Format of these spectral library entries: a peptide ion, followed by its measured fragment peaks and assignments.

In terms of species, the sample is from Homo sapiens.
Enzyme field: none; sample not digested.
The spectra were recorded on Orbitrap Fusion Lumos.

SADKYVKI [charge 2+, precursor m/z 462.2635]
104.071 2;
120.081 2;
129.103 52;
131.082 31 (a2);
132.102 10 (y1);
147.113 2;
159.077 18 (b2);
178.152 4;
207.114 11;
226.120 4;
228.172 3 (int. VK);
235.145 1 (int. YV-CO);
243.171 8 (y2-NH3);
244.130 8 (int. DK);
260.198 19 (y2);
263.140 2 (int. YV);
274.105 5 (b3);
359.030 2;
359.267 5 (y3);
374.717 1 (y6-NH3++);
384.189 1 (b4-H2O);
389.184 3;
391.236 4 (int. KYV);
402.200 10 (b4);
407.194 7 (int. DKY);
419.230 2;
429.090 2;
444.191 10;
444.224 3;
444.255 2;
453.260 4 (precursor-H2O++);
454.254 2;
478.231 2 (int. ADKY);
478.268 4;
501.269 2;
506.263 14 (int. DKYV);
515.223 1;
519.330 4 (int. KYVK);
522.330 8 (y4);
537.269 5 (a5);
537.341 1;
547.253 13 (b5-H2O);
565.264 34 (b5);
577.300 4;
634.358 17;
636.338 9 (a6);
646.322 4 (b6-H2O);
650.426 12 (y5);
652.369 3;
664.333 52 (b6);
688.274 12;
705.395 6;
723.410 2;
747.442 2 (y6-H2O);
765.453 43 (y6);
792.428 12 (b7);
810.439 60;
817.484 2;
819.464 2 (y7-NH3);
836.346 2;
836.490 17 (y7);
877.516 6;
906.497 8;
923.523 100 (precursor)
Estimated probability: 0.99

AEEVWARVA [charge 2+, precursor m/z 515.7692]
102.055 4 (imm. E);
120.081 1;
129.103 4;
136.076 2;
155.082 4;
159.092 4 (imm. W);
173.093 27 (a2);
178.151 3;
182.082 1;
183.113 2;
189.124 2 (y2);
201.088 40 (b2);
201.124 5 (int. EV-CO);
229.119 2 (int. EV);
241.083 1 (int. EE-H2O);
259.093 3 (int. EE);
302.136 1 (a3);
330.131 29 (b3);
340.151 1 (int. EEV-H2O);
345.226 7 (y3);
351.210 1 (y6++);
358.162 2 (int. EEV);
397.188 1;
401.205 4 (a4);
414.226 2 (int. WAR);
416.263 26 (y4);
429.199 5 (b4);
485.245 1;
513.295 2 (int. VWAR);
585.317 4 (y5-NH3);
602.343 100 (y5);
615.279 2 (b5);
624.328 2;
642.339 5;
701.412 43 (y6);
735.308 4;
740.324 2;
741.407 2;
812.444 6 (y7-H2O);
830.455 70 (y7);
842.418 8 (b7);
853.410 3;
941.486 3 (b8);
959.497 3 (y8)
Estimated probability: 0.99

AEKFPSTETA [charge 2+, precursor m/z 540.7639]
102.055 13 (imm. E);
110.072 9;
116.071 16;
120.081 15 (imm. F);
129.103 87;
136.076 16;
155.082 7;
173.093 49 (a2);
178.154 10;
185.093 6 (int. PS);
191.103 93 (y2);
201.088 40 (b2);
203.104 5 (int. TE-CO);
213.088 7 (int. TE-H2O);
231.099 12 (int. TE);
240.135 7;
302.136 9 (y3-H2O);
329.183 12 (b3);
397.174 4;
403.184 6 (y4-H2O);
415.184 19 (int. PSTE);
433.210 5 (int. FPST);
448.257 4 (a4);
458.242 21 (b4-H2O);
476.252 50 (b4);
483.746 7;
498.221 6;
516.232 7 (int. PSTET);
561.306 6;
562.253 8;
573.306 11 (b5);
587.270 18 (y6-H2O);
605.281 32 (y6);
642.327 7 (b6-H2O);
660.338 11 (b6);
662.352 9;
672.338 7;
690.349 33;
693.403 4;
725.365 11;
734.339 13 (y7-H2O);
739.318 5;
743.371 24 (b7-H2O);
752.349 21 (y7);
761.386 25 (b7);
773.385 5;
791.397 14;
819.392 5;
830.382 8;
844.416 14;
847.387 8;
854.408 23;
862.434 38 (y8-H2O);
867.416 6;
872.418 46 (b8-H2O);
880.445 66 (y8);
890.429 100 (b8);
955.455 11;
966.481 9;
973.469 20 (b9-H2O);
991.476 33 (b9);
1009.488 7 (y9);
1062.516 32;
1261.769 10
Estimated probability: 0.99

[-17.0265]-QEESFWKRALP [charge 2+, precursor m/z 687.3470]
101.071 3 (imm. Q);
110.072 6;
116.071 5 (y1);
120.081 19 (imm. F);
129.103 10;
136.076 7;
140.119 8;
178.153 2;
200.140 5;
212.104 2;
218.151 5;
223.156 2;
226.156 3;
241.083 2 (b2);
251.151 4;
283.146 2;
293.115 2;
364.236 3;
370.126 2 (b3);
371.168 2;
439.148 3 (b4-H2O);
456.295 2 (y4);
457.159 3 (b4);
469.327 4 (int. KRAL);
584.391 4 (y5);
586.218 4 (b5-H2O);
646.698 2;
647.031 2;
655.407 8;
657.397 5;
684.393 2;
728.434 2;
769.428 3;
770.471 6 (y6);
798.476 3;
802.476 4;
889.508 6;
917.541 2 (y7);
942.473 2;
1004.573 5 (y8);
1029.515 3;
1074.507 3 (b8);
1100.553 3;
1117.546 6 (a9);
1145.543 8 (b9);
1153.564 5;
1230.633 32 (a10);
1258.627 31 (b10);
1276.639 7;
1300.633 3;
1355.681 2;
1373.691 100 (precursor);
1539.729 7;
1652.815 6;
1765.900 4;
1796.997 4;
1910.079 2;
1920.066 2;
1920.984 2;
1938.071 2;
2069.051 3;
2100.044 7;
2222.127 4;
2240.121 3
Estimated probability: 0.99